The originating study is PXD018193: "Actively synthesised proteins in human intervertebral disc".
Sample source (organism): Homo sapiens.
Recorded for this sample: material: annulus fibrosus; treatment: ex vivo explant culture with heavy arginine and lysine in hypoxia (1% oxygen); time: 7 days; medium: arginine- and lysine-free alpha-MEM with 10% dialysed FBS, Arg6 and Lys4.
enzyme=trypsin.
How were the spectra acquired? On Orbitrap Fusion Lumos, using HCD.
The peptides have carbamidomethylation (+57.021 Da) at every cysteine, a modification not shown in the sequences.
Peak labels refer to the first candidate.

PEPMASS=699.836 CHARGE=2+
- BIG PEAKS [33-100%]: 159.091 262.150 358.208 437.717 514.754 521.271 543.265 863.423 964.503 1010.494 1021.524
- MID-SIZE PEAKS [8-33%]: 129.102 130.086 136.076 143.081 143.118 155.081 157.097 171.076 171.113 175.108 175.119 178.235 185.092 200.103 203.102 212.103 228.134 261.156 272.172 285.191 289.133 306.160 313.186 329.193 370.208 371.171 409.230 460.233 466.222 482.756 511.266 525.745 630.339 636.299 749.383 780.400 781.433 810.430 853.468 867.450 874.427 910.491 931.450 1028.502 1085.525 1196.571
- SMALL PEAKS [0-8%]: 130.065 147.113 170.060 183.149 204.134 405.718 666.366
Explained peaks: 129.102 y1-H2O; 130.086 y1-NH3; 136.076 imm. Y; 147.113 y1; 159.091 imm. W; 175.108 a2; 185.092 b2-H2O; 203.102 b2; 204.134 y2; 212.103 int. PGG; 261.156 y3; 358.208 y4; 371.171 b3-H2O; 521.271 y5; 636.299 y6; 749.383 y7; 863.423 y8; 1010.494 y9; 1196.571 y10
Top candidate: TTWFNIDYPGGK
Match probability: 99%
Elemental formula: C66H91N15O19; Monoisotopic mass: 1397.6616 Da; Backbone bonds with an ion: 10 of 11; Organism: Homo sapiens; Cleavage: one end was not made by the enzyme; Residues whose order the peaks leave open: none